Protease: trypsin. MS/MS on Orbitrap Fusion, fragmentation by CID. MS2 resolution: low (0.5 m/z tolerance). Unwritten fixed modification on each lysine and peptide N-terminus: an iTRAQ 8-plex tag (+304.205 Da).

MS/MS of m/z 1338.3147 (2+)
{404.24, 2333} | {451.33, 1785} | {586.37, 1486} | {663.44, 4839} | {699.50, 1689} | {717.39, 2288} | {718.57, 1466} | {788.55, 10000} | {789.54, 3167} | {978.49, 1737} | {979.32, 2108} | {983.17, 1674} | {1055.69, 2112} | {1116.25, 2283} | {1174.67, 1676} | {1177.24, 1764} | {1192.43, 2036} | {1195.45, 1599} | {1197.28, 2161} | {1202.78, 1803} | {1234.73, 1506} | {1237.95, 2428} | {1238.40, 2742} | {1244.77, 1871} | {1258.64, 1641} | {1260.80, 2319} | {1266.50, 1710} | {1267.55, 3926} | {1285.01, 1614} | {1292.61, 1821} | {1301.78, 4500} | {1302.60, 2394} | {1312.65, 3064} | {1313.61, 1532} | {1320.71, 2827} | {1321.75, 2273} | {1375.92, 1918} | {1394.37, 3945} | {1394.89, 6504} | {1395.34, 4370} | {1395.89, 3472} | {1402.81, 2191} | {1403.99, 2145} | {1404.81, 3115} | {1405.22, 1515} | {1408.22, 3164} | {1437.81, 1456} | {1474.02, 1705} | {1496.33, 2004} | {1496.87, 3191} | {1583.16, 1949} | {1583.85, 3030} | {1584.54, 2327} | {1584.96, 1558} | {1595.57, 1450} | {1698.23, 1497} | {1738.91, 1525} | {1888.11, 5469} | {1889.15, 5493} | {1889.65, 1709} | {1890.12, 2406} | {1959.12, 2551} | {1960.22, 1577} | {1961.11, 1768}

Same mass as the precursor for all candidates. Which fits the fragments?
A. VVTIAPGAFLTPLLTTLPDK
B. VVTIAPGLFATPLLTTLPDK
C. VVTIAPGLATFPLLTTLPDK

B, which is VVTIAPGLFATPLLTTLPDK.

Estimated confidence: 99%
Fragment matches: y1 (451.33), y3 (663.44), y6 (978.49), y9 (1301.78), y10 (1402.81), y15 (1888.11), y16 (1959.12), b1 (404.24), b4 (717.39), b5 (788.55), b8 (1055.69), b9 (1202.78), b13 (1584.96), b3-H2O (586.37), b4-H2O (699.50), a9 (1174.67), b5 M+1 (789.54), y9 M+1 (1302.60), y10 M+1 (1403.99), y15 M+1 (1889.15), y16 M+1 (1960.22)